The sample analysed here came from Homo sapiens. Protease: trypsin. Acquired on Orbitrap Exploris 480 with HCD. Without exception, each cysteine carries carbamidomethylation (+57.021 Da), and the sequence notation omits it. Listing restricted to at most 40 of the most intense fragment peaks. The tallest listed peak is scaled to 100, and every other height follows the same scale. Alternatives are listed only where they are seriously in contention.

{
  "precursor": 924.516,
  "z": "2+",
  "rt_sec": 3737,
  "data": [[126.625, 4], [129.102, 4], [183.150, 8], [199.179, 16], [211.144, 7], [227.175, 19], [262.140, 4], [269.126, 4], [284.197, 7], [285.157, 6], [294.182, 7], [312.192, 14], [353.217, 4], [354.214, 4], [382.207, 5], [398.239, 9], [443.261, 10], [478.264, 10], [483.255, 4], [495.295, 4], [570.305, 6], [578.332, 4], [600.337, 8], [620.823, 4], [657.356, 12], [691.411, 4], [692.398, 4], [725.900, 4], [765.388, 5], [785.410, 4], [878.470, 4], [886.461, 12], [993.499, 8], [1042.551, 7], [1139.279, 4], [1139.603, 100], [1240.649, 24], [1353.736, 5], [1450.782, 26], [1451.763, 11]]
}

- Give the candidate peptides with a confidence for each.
  ILGNPLTPGVTQGPQIDK
Estimated confidence: almost certain

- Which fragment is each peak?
  y11+ = 1139.60; y14+ = 1450.78; y12+ = 1240.65; b2+ = 227.18; a2+ = 199.18; internal PLT = 312.19; y8+ = 886.46; y6+ = 657.36; b5-NH3+ = 478.26; b4+ = 398.24; internal PL-CO = 183.15; y5+ = 600.34; y10+ = 1042.55; internal PL = 211.14; b3+ = 284.20; internal PLT-H2O = 294.18; internal LGN = 285.16; y11++ = 570.31; y13+ = 1353.74; internal LGNP = 382.21; y2+ = 262.14; y14++ = 725.90; y12++ = 620.82; b7-NH3+ = 692.40; b7-H2O+ = 691.41; internal GNP = 269.13; y7+ = 785.41; y1-H2O+ = 129.10; internal PGVTQ = 483.26; b5+ = 495.30

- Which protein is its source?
  Aldehyde dehydrogenase 1A1 (ALDH1A1, P00352), residues 331 to 348.

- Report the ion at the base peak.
  m/z 1139.603 is identified as y11+, representing the last 11 residues (PGVTQGPQIDK), charge 1+.